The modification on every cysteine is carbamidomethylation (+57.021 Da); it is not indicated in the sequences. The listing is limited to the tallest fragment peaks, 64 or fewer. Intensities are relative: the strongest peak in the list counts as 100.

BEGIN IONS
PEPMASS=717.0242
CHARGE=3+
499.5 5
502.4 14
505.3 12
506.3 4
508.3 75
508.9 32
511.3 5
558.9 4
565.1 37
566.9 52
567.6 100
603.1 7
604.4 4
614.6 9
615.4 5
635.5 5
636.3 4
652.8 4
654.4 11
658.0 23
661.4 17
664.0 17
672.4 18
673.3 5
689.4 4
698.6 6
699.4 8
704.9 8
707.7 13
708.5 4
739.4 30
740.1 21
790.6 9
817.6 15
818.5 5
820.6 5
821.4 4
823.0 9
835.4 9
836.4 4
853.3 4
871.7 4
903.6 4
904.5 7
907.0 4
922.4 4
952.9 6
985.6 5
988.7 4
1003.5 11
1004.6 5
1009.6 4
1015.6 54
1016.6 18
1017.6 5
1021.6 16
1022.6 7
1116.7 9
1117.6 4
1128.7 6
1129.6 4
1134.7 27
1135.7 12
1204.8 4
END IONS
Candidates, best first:
1) ELDSAGVYSVLPQEGVCVAR - very strong
Explained intensity: 69% | Protein match: Uncharacterized protein (CHLRE_17g712300v5, A0A2K3CPR2) | Position in protein: 491-510 | Measured neutral mass: 2148.051 Da | Order not fixed by the main ion series: E1-A5, G6-V7, P12-Q13, C17-R20
Explained peaks: 567.6 is b11++, 508.3 is y9++, 1015.6 is y9, 565.1 is y10++, 739.4 is y13++, 1134.7 is b11, 658.0 is y12++, 1016.6 is y9 M+1, 672.4 is b7, 661.4 is y6, 1021.6 is b10, 817.6 is y15++, 502.4 is b10-H2O++, 505.3 is y4, 1135.7 is b11 M+1, 654.4 is b7-H2O, 1003.5 is b10-H2O, 614.6 is y11++, 835.4 is b8, 1116.7 is b11-H2O, 823.0 is b16++, 790.6 is y7, 1022.6 is b10 M+1, 904.5 is b9-H2O, 1128.7 is y10, 1004.6 is b10-H2O M+1, 511.3 is b10++, 673.3 is b7 M+1, 604.4 is y5, 1129.6 is y10 M+1, 836.4 is b8 M+1, 1117.6 is b11-H2O M+1, 506.3 is y4 M+1

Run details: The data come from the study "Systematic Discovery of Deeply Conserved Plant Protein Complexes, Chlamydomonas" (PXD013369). Material from Chlamydomonas reinhardtii was analysed. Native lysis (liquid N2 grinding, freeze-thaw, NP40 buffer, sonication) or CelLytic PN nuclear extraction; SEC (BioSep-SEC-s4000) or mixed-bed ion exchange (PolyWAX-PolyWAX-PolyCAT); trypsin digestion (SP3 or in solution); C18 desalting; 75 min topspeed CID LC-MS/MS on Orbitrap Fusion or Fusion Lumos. Cleavage enzyme: trypsin. Expect fragment mass errors of up to 0.5 m/z.